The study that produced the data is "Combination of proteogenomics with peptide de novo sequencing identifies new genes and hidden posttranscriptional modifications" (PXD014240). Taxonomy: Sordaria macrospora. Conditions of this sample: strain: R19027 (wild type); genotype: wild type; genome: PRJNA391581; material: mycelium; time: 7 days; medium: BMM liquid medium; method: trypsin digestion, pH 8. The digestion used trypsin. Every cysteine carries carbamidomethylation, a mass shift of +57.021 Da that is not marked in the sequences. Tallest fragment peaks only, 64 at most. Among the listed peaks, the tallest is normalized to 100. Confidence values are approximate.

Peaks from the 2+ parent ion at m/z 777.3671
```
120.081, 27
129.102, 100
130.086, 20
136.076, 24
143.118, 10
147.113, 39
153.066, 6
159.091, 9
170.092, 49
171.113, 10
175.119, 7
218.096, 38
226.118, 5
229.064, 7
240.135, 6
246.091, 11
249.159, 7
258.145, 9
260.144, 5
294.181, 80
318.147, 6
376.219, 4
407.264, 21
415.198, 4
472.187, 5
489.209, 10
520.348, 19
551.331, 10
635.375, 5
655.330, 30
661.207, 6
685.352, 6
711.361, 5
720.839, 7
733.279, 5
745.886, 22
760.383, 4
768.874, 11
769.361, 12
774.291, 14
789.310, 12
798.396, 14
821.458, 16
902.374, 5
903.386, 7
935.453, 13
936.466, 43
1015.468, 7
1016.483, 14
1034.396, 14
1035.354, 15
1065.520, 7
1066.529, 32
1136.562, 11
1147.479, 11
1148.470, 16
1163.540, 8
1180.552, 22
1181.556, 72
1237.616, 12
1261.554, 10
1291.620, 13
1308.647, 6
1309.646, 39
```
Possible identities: {"NMKDEDWDLIFK": "99%"}
Theoretical neutral mass: 1552.7232 Da
Error: -2.3 ppm
Explained intensity: 49%
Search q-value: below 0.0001
Organism: Sordaria macrospora
Neutral mass: 1552.720 Da
Ion assignments:
```
120.081, 27 "immonium F"
129.102, 100 "y1-H2O"
130.086, 20 "y1-NH3"
136.076, 24 "?"
143.118, 10 "?"
147.113, 39 "y1"
153.066, 6 "?"
159.091, 9 "immonium W"
170.092, 49 "?"
171.113, 10 "?"
175.119, 7 "?"
218.096, 38 "a2"
226.118, 5 "?"
229.064, 7 "b2-NH3"
240.135, 6 "?"
246.091, 11 "b2"
249.159, 7 "?"
258.145, 9 "?"
260.144, 5 "?"
294.181, 80 "y2"
318.147, 6 "?"
376.219, 4 "?"
407.264, 21 "y3"
415.198, 4 "internal-WDL"
472.187, 5 "b4-NH3"
489.209, 10 "b4"
520.348, 19 "y4"
551.331, 10 "?"
635.375, 5 "y5"
655.330, 30 "?"
661.207, 6 "?"
685.352, 6 "?"
711.361, 5 "?"
720.839, 7 "?"
733.279, 5 "b6"
745.886, 22 "?"
760.383, 4 "?"
768.874, 11 "?"
769.361, 12 "?"
774.291, 14 "?"
789.310, 12 "?"
798.396, 14 "?"
821.458, 16 "y6"
902.374, 5 "?"
903.386, 7 "?"
935.453, 13 "?"
936.466, 43 "y7"
1015.468, 7 "?"
1016.483, 14 "?"
1034.396, 14 "b8"
1035.354, 15 "?"
1065.520, 7 "y8"
1066.529, 32 "?"
1136.562, 11 "?"
1147.479, 11 "b9"
1148.470, 16 "?"
1163.540, 8 "y9-NH3"
1180.552, 22 "y9"
1181.556, 72 "?"
1237.616, 12 "?"
1261.554, 10 "?"
1291.620, 13 "y10-NH3"
1308.647, 6 "y10"
1309.646, 39 "?"
```